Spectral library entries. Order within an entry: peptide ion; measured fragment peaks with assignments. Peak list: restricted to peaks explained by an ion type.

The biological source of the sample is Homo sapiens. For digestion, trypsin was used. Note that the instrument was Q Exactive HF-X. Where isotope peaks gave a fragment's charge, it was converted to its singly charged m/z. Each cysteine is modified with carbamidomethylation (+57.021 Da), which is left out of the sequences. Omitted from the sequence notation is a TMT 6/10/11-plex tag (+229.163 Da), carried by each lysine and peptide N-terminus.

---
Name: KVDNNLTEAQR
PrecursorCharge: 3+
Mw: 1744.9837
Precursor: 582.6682
msms:
  101.071: 13  # imm. Q
  112.087: 11  # imm. R-NH3
  158.092: 10  # y1-NH3
  175.119: 61  # y1
  230.170: 100  # intact tag
  374.215: 26  # y3
  559.433: 16  # a1
  587.428: 14  # b1
  604.303: 15  # y5
  658.501: 16  # a2
  801.523: 87  # b3
  831.428: 7  # y7
  915.565: 17  # b4
  945.470: 16  # y8
  1001.611: 23  # a5
  1029.608: 64  # b5
  1142.693: 37  # b6
  1225.727: 17  # b7-H2O
  1243.742: 27  # b7
  1355.768: 14  # b8-NH3
  1372.781: 32  # b8
  1443.817: 10  # b9
  1571.865: 15  # b10
Reliability: almost certain

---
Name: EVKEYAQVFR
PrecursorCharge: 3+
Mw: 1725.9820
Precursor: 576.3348
msms:
  120.081: 21  # imm. F
  136.076: 15  # imm. Y
  158.092: 16  # y1-NH3
  175.119: 55  # y1
  230.170: 100  # intact tag
  305.161: 10  # y2-NH3
  331.218: 27  # a1
  359.214: 12  # b1
  783.416: 7  # y6
  944.584: 18  # b4
  1107.649: 19  # b5
  1178.684: 31  # b6
  1278.748: 19  # a7
  1306.742: 54  # b7
  1368.786: 15  # y9
  1405.811: 10  # b8
Reliability: almost certain

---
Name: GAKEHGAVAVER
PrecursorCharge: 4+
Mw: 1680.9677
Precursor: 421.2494
msms:
  102.055: 10  # imm. E
  110.071: 70  # imm. H
  143.118: 6  # internal AV-CO
  158.092: 5  # y1-NH3
  171.113: 6  # internal AV
  175.119: 39  # y1
  230.170: 32  # intact tag
  287.135: 6  # y2-NH3
  304.161: 5  # y2
  403.230: 10  # y3
  474.267: 29  # y4
  573.337: 17  # y5
  644.372: 6  # y6
  701.395: 9  # y7
  715.486: 14  # b3
  816.534: 35  # a4
  844.529: 100  # b4
  953.594: 21  # a5
  981.588: 41  # b5
  1010.614: 9  # a6
  1038.610: 45  # b6
Reliability: almost certain

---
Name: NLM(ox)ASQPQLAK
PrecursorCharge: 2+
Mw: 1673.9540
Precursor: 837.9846
msms:
  230.170: 83  # intact tag
  316.218: 20  # a1
  339.203: 3  # internal PQL
  344.213: 47  # b1
  376.275: 51  # y1
  429.302: 26  # a2
  447.313: 36  # y2
  457.298: 32  # b2
  540.334: 22  # b3-CH4SO
  560.397: 24  # y3
  604.333: 11  # b3
  611.372: 19  # b4-CH4SO
  675.370: 5  # b4
  688.456: 4  # y4
  698.404: 19  # b5-CH4SO
  762.402: 6  # b5
  785.509: 100  # y5
  826.464: 39  # b6-CH4SO
  890.458: 5  # b6
  896.543: 6  # y6-NH3
  1000.599: 14  # y7
  1071.637: 14  # y8
  1154.672: 16  # y9-CH4SO
  1164.656: 9  # b9-CH4SO
Reliability: almost certain